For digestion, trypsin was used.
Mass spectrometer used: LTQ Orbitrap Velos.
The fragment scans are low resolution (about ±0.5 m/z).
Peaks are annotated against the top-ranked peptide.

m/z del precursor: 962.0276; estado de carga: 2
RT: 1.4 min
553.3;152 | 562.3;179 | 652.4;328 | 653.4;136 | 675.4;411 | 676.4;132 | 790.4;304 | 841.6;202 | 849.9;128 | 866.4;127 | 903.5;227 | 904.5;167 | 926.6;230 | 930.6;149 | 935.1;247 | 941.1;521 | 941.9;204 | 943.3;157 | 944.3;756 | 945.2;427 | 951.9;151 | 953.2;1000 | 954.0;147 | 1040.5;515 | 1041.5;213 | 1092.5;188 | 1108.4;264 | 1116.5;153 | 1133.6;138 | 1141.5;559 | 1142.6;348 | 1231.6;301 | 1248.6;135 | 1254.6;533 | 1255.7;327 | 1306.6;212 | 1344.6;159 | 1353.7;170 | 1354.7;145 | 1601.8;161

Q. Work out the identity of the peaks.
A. {"562.3": "y(6)", "675.4": "y(7)", "790.4": "y(8)", "903.5": "y(9)", "1040.5": "y(10)", "1141.5": "y(11)", "1254.6": "y(12)", "1353.7": "y(13)", "841.6": "y(16)²⁺", "1133.6": "b(10)", "1248.6": "b(11)", "553.3": "b(5)-NH3", "652.4": "b(6)-NH3", "866.4": "b(8)-NH3", "1116.5": "b(10)-NH3", "1231.6": "b(11)-NH3", "1344.6": "b(12)-NH3", "1601.8": "b(15)-NH3", "953.2": "prec-H2O²⁺", "653.4": "b(6)-NH3 isotope", "676.4": "y(7) isotope", "904.5": "y(9) isotope", "1041.5": "y(10) isotope", "1142.6": "y(11) isotope", "1255.7": "y(12) isotope", "1354.7": "y(13) isotope"}

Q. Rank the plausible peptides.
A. QLAEQVLTHLDLSGIASK
Est. probability: 0.99

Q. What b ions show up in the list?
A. b10 and b11.